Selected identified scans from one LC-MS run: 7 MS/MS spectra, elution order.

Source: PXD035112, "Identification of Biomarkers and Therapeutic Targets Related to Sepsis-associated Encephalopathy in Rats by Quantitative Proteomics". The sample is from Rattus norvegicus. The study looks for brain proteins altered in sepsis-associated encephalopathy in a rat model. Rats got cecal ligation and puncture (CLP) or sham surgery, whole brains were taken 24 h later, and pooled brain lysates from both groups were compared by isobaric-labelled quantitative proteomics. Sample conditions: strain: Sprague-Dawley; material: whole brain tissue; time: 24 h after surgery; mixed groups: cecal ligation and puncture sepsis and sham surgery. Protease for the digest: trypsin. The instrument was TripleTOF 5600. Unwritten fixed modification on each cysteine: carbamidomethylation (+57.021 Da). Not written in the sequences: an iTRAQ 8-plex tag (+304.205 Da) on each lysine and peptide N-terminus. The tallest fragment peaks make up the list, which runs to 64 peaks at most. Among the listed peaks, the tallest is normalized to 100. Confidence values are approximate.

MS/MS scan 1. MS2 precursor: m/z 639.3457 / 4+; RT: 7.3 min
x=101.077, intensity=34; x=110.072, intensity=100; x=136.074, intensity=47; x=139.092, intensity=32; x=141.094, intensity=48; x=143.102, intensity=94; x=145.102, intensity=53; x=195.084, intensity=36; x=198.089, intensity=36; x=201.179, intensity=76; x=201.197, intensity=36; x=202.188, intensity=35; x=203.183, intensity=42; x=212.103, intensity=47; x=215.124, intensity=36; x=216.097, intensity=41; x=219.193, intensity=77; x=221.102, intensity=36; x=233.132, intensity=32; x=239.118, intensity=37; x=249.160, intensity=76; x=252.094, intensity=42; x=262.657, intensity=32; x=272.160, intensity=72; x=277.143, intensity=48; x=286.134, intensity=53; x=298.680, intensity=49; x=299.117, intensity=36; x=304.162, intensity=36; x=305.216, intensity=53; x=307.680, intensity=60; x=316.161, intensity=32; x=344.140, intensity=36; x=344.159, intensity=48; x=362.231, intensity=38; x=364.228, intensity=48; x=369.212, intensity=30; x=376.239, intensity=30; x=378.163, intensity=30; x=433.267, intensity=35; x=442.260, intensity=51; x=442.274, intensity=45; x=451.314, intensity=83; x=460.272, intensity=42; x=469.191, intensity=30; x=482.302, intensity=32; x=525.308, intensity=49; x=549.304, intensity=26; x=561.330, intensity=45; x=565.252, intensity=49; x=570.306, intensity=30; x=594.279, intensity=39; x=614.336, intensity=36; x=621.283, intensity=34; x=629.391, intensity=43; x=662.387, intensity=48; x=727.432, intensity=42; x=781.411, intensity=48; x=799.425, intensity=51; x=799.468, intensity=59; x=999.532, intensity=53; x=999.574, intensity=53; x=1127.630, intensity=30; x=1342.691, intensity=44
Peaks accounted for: {"561.330": "y5", "662.387": "y6", "999.574": "y9", "1127.630": "y10", "1342.691": "y12", "442.274": "b1", "272.160": "b2++", "307.680": "b3++", "727.432": "b4", "364.228": "b4++", "525.308": "b2-H2O", "298.680": "b3-H2O++", "110.072": "imm H"}
Proposed sequence: HTALAANTQSQQSIHTTTLAR
Probability: 0.90
Monoisotopic mass: 2553.3566 Da
Bond coverage: 9 of 20
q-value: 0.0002
Precursor neutral mass: 2553.354 Da

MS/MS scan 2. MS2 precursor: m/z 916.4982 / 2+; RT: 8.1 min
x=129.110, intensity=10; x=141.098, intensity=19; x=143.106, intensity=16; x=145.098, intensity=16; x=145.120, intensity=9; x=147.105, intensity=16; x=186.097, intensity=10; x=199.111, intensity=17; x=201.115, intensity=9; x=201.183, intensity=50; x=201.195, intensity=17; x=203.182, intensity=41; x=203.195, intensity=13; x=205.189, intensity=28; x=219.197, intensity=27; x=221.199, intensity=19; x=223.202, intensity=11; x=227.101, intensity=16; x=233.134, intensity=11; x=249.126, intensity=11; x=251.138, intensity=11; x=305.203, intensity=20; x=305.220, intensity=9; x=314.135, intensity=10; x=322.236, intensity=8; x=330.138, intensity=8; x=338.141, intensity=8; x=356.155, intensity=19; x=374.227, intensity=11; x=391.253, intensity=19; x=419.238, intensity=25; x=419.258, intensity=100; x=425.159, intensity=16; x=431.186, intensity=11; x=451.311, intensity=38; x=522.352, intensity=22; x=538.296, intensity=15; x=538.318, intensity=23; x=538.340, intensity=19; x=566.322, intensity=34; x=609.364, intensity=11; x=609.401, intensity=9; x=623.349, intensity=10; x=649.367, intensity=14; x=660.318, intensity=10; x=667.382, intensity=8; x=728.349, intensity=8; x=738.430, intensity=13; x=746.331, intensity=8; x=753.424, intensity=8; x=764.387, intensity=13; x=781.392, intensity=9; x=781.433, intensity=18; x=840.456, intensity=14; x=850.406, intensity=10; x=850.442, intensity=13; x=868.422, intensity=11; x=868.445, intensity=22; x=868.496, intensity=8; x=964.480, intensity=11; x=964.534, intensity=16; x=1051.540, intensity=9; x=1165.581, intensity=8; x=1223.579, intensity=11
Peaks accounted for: {"451.311": "y1", "522.352": "y2", "738.430": "y4", "964.534": "y6", "1051.540": "y7", "1165.581": "y8", "419.258": "b1", "566.322": "b2", "667.382": "b3", "868.445": "b5", "1223.579": "b8", "649.367": "b3-H2O", "764.387": "b4-NH3", "850.442": "b5-H2O", "391.253": "a1", "538.318": "a2", "314.135": "internal SPE"}
Proposed sequence: NFTNSPEESAK
Probability: 0.99
Monoisotopic mass: 1830.9573 Da
Bond coverage: 9 of 10
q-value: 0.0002
Precursor neutral mass: 1830.982 Da

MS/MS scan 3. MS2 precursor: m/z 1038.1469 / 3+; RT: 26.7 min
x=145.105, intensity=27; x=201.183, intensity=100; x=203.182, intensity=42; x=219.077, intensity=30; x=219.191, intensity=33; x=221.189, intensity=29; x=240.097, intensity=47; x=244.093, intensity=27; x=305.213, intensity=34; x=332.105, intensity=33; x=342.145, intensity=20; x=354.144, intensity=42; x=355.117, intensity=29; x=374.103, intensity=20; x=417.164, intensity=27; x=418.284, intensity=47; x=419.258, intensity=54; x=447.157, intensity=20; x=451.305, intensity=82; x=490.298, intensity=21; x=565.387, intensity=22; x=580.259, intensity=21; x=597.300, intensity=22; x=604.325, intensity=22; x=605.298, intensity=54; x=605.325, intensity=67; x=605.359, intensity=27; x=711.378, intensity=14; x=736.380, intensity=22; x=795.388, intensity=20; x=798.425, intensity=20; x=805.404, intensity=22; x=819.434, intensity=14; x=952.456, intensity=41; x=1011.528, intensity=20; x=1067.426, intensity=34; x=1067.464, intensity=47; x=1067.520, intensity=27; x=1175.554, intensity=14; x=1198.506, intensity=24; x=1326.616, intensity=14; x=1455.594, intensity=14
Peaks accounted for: {"798.425": "y4", "419.258": "b1", "490.298": "b2", "605.325": "b3", "1067.464": "b7", "1198.506": "b8", "305.213": "intact tag"}
Proposed sequence: NADMSEDMQQDAVDCATQAM(ox)EK
Probability: 0.90
Monoisotopic mass: 3111.3715 Da
Bond coverage: 6 of 21
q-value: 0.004
Precursor neutral mass: 3111.419 Da

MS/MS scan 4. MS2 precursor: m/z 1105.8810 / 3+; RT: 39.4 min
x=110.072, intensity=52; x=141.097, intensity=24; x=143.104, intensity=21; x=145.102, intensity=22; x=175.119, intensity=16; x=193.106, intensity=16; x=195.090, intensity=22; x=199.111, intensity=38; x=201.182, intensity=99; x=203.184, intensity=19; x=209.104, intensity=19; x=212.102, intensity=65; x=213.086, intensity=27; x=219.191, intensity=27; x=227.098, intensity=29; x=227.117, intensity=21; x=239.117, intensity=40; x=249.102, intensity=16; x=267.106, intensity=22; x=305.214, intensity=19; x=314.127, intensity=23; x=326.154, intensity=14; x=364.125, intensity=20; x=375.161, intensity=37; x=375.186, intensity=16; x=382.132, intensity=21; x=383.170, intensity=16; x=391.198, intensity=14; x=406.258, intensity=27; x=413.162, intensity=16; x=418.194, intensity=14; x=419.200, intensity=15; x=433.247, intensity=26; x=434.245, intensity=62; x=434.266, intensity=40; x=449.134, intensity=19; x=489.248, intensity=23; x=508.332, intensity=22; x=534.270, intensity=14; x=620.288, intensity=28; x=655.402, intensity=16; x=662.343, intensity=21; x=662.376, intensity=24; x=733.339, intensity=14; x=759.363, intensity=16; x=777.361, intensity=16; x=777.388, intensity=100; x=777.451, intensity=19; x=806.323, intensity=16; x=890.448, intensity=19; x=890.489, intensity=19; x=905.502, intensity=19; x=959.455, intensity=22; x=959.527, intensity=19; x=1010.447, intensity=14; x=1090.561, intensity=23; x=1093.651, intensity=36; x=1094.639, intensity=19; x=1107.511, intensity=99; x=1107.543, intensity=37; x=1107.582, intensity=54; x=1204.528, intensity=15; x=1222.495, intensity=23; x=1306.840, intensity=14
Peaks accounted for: {"175.119": "y1", "489.248": "y4", "620.288": "y5", "1107.511": "y9", "434.266": "b1", "662.376": "b3", "777.388": "b4", "890.489": "b5", "1204.528": "y10-H2O", "406.258": "a1", "110.072": "imm H", "305.214": "intact tag"}
Proposed sequence: ELDDISLTPDPEPTHEDPNYLMANER
Probability: 0.90
Monoisotopic mass: 3314.5556 Da
Bond coverage: 8 of 25
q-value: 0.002
Precursor neutral mass: 3314.621 Da

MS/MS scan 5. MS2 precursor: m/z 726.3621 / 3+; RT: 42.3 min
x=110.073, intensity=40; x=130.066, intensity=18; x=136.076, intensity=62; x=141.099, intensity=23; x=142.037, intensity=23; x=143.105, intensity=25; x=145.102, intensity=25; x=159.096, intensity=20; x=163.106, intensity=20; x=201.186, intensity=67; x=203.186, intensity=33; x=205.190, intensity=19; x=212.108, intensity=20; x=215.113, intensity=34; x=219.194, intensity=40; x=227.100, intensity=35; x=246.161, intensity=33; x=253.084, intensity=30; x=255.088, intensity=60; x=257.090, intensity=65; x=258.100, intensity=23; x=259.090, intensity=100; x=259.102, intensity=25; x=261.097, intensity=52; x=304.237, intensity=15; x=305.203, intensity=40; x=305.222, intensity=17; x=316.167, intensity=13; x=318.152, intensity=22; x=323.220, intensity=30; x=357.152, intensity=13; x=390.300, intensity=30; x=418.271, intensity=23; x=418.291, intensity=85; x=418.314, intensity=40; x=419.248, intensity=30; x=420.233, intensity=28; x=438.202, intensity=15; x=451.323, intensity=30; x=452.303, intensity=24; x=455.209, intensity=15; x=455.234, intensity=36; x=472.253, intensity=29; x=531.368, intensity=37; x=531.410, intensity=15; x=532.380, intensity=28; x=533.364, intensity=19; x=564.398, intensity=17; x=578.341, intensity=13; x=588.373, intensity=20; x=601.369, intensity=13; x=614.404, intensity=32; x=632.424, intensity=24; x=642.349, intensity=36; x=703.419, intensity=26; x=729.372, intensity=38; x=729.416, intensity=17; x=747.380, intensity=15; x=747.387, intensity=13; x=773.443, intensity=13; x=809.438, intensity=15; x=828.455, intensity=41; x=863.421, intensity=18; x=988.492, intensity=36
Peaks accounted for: {"246.161": "y2", "472.253": "y4", "642.349": "y6", "828.455": "y8", "988.492": "y9", "418.291": "b1", "703.419": "b4", "455.234": "y4-NH3", "390.300": "a1", "136.076": "imm Y"}
Proposed sequence: ILGDCYYCVSGLPEAR
Probability: 0.90
Monoisotopic mass: 2176.0600 Da
Bond coverage: 7 of 15
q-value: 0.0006
Precursor neutral mass: 2176.064 Da

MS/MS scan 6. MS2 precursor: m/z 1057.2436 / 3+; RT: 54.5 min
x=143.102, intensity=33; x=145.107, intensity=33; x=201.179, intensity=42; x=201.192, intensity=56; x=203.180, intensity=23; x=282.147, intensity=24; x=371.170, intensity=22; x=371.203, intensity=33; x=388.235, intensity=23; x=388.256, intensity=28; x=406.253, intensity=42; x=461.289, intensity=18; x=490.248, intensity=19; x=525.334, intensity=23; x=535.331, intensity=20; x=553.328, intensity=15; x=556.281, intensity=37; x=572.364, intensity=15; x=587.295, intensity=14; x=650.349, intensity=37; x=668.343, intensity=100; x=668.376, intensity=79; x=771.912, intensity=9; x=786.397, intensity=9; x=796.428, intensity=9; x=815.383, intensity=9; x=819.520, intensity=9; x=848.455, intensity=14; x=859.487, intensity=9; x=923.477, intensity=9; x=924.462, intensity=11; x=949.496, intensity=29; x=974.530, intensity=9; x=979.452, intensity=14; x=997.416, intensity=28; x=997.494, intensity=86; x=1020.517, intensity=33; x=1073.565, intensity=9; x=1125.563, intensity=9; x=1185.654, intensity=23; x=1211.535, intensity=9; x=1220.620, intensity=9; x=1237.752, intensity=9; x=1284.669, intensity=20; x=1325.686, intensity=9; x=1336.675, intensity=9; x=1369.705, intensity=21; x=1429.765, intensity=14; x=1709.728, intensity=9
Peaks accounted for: {"556.281": "y4", "997.494": "y8", "1429.765": "y9", "771.912": "y10++", "406.253": "b1", "553.328": "b2", "668.343": "b3", "1284.669": "b9", "979.452": "y8-H2O", "650.349": "b3-H2O", "848.455": "b5-H2O", "949.496": "b6-H2O", "1020.517": "b7-H2O", "525.334": "a2"}
Proposed sequence: TFDPTTAFVVEDLKPNTEYAFR
Probability: 0.90
Monoisotopic mass: 3168.6593 Da
Bond coverage: 8 of 21
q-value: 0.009
Precursor neutral mass: 3168.709 Da

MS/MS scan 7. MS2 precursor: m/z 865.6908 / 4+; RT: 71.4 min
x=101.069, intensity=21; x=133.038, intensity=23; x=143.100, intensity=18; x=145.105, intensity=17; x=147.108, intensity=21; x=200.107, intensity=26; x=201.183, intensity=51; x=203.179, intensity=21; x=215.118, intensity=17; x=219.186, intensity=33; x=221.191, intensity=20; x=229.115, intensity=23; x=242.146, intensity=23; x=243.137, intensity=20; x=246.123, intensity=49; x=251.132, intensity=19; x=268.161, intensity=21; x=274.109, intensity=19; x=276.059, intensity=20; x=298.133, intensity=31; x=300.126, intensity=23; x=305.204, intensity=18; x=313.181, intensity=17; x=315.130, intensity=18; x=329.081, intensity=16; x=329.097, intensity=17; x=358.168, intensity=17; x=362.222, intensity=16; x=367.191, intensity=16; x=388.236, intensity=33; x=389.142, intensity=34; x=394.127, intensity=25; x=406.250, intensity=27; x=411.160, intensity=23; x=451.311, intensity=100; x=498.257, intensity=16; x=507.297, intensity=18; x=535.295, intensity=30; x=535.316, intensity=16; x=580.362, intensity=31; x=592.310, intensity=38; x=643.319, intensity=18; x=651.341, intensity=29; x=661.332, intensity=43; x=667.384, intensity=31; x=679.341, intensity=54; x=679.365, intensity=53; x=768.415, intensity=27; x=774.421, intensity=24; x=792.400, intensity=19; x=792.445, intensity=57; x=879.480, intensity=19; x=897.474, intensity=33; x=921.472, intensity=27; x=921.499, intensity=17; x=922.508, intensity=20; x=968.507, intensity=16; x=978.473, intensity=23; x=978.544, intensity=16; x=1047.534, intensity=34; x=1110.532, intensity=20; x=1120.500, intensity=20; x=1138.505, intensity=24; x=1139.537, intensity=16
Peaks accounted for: {"451.311": "y1", "580.362": "y2", "667.384": "y3", "897.474": "y5", "968.507": "y6", "1047.534": "y16++", "406.250": "b1", "535.295": "b2", "592.310": "b3", "679.365": "b4", "792.445": "b5", "921.472": "b6", "1138.505": "b8", "879.480": "y5-H2O", "661.332": "b4-H2O", "774.421": "b5-H2O", "1120.500": "b8-H2O", "507.297": "a2", "1110.532": "a8", "300.126": "internal NNA", "313.181": "internal LQA", "389.142": "internal CLD", "101.069": "imm Q"}
Proposed sequence: TEGSLEGCLDCLLQALAQNNAETSEK
Probability: 0.90
Monoisotopic mass: 3458.7119 Da
Bond coverage: 13 of 25
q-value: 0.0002
Precursor neutral mass: 3458.734 Da